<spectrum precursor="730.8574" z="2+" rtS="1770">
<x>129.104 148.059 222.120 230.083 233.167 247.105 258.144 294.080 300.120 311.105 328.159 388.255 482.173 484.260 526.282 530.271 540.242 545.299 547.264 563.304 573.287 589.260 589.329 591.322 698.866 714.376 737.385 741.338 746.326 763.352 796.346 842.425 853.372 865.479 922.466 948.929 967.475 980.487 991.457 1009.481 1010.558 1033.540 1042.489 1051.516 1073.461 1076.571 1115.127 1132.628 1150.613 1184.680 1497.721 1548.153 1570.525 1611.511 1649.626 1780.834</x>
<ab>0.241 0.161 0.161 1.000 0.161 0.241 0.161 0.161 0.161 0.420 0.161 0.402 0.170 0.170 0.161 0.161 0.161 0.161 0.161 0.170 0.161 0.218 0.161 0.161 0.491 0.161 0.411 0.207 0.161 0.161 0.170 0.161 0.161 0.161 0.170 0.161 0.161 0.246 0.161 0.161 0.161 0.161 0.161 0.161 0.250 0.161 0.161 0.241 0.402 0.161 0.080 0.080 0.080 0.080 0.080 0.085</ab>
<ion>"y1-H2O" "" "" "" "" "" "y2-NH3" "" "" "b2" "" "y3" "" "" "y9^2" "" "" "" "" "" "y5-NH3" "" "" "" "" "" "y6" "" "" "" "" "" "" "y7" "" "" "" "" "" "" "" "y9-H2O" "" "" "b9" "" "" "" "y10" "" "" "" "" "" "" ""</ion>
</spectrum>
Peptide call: YM(+15.99)VADKFSDLQK
Confidence: very high
Theoretical neutral mass: 1459.7017 Da; Share of listed intensity explained: 26%; Order not fixed by the main ion series: Y1-M2, A4-D5, F7-D9, L10-K12

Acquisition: Sample organism: Cyprinus carpio. Experimental condition: material: skin mucus; treatment: Ichthyophthirius multifiliis exposure by cohabitation; time: 9 days post-exposure; group: exposed 9 days. Digestion was done with trypsin. Spectra were acquired on TripleTOF 5600.